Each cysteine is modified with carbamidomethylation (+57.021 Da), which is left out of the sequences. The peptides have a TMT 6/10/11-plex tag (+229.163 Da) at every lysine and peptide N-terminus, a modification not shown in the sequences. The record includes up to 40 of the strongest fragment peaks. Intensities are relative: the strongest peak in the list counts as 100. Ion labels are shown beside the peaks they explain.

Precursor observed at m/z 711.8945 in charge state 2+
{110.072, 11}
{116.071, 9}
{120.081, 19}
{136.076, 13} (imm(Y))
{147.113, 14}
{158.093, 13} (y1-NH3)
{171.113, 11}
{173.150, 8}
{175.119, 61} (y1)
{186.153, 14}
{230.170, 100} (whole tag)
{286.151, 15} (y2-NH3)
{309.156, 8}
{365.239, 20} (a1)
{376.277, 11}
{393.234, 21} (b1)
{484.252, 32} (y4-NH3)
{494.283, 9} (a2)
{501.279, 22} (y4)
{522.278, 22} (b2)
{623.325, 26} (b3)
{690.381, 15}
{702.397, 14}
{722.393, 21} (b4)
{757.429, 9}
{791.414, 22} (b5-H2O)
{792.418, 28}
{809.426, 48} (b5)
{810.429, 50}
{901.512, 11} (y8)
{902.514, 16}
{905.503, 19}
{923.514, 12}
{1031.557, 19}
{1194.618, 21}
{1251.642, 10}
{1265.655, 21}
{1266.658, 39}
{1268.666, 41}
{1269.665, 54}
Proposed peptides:
1) YETVSIPTQR (99%)
Modified residues: only the fixed ones
Calculated monoisotopic mass: 1421.7717 Da
Precursor error: +1.9 ppm
Explained intensity: 49%
Neutral mass: 1421.774 Da

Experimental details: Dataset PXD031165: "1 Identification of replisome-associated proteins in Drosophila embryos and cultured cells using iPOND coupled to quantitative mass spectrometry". Organism(s): Drosophila melanogaster. Sample details: extract: iPOND streptavidin pull-down of EdU-labelled nascent chromatin; multiplexed conditions: EdU pulse and thymidine chase replicates. The proteins underwent trypsin digestion. Frag. method: HCD.